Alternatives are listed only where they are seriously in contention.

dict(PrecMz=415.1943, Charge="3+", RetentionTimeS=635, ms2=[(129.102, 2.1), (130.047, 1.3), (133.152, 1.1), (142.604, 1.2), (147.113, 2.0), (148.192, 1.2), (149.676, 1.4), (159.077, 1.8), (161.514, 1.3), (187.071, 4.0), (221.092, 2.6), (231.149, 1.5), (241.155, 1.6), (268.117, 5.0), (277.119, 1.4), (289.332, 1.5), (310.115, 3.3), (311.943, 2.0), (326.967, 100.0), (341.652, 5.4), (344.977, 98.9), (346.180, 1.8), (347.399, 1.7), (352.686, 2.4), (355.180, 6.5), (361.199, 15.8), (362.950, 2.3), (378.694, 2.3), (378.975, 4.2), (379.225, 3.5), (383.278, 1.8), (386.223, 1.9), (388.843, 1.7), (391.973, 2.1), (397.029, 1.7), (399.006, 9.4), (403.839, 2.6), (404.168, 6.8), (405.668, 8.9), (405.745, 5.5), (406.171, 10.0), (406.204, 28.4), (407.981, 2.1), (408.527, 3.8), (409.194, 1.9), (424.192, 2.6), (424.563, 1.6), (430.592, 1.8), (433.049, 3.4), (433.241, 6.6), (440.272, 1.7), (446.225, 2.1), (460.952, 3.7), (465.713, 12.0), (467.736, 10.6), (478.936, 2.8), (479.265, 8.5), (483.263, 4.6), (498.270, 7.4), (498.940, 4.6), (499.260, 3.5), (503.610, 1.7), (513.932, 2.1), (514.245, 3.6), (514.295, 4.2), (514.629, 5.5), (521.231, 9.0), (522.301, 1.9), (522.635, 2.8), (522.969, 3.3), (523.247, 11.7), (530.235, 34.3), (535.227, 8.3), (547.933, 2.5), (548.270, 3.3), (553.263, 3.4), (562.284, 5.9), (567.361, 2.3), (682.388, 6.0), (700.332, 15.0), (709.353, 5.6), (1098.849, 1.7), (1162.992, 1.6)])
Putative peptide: HGDPQFEGQTK (confidence 90%)
Molecular formula: C53H78N16O19
Theoretical neutral mass: 1242.5629 Da
Intensity explained: 13%
Cleavages seen: 5 of 10
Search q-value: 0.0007
Residues the ladder does not order: H1-D3, P4-Q5, G8-T10
Fragment assignments: y8++ at 467.736; b7++ at 406.171; b5 at 535.227; y4 at 433.241; y6++ at 355.180; y5 at 562.284; y6 at 709.353; b6++ at 341.652; b5++ at 268.117; b3 at 310.115; y1-H2O at 129.102; y1 at 147.113; prec-H2O+++ at 409.194

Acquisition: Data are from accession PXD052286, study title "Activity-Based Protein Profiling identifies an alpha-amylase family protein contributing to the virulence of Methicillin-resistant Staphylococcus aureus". Sample species: Staphylococcus aureus. Proteolytic enzyme: trypsin. Measured on LTQ Orbitrap (CID).